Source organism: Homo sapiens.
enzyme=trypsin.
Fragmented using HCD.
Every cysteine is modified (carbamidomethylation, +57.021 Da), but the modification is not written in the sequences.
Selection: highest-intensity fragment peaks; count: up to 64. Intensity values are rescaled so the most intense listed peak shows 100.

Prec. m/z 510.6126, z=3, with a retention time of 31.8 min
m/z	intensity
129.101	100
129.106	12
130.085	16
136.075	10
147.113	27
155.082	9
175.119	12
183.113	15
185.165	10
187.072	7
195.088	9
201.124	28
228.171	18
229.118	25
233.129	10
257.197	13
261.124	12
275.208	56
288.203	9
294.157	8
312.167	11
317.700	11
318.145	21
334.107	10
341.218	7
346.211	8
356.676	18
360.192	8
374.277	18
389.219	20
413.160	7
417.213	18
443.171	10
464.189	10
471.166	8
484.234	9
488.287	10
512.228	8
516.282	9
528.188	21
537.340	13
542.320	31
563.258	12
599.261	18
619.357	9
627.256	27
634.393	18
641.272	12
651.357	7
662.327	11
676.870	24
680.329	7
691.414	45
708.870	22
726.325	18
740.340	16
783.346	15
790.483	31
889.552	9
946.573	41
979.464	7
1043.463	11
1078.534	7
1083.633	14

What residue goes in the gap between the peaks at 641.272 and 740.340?
It works out to 99.068, which fits valine (V) (residue mass 99.068).

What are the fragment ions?
- 129.10: y1-H2O
- 130.09: y1-NH3
- 136.08: imm. Y
- 147.11: y1
- 155.08: internal GP
- 187.07: internal DA
- 195.09: internal HG
- 201.12: a2
- 228.17: internal VK
- 229.12: b2
- 233.13: internal PY-CO
- 257.20: y2-H2O
- 261.12: internal PY
- 275.21: y2
- 294.16: internal HGV
- 317.70: y5++
- 318.15: internal GPY
- 334.11: internal DAM[Oxidation]
- 346.21: y6++
- 360.19: internal PYV
- 374.28: y3
- 413.16: internal AM[Oxidation]HG
- 417.21: internal VGPY
- 471.17: internal DAM[Oxidation]H
- 488.29: internal PYVK
- 537.34: y4
- 542.32: y10++
- 619.36: y12-CH4SO++
- 634.39: y5
- 641.27: b6
- 651.36: y12++
- 676.87: y13-CH4SO++
- 691.41: y6
- 708.87: y13++
- 740.34: b7
- 790.48: y7
- 889.55: y8
- 946.57: y9
- 1083.63: y10

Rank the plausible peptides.
IDAM[Oxidation]HGVVGPYVKK
ID confidence: very strong
Could also be: none

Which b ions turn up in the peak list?
b2, b6 and b7.

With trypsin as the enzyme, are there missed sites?
The enzyme failed to cut after K13, giving a count of 1.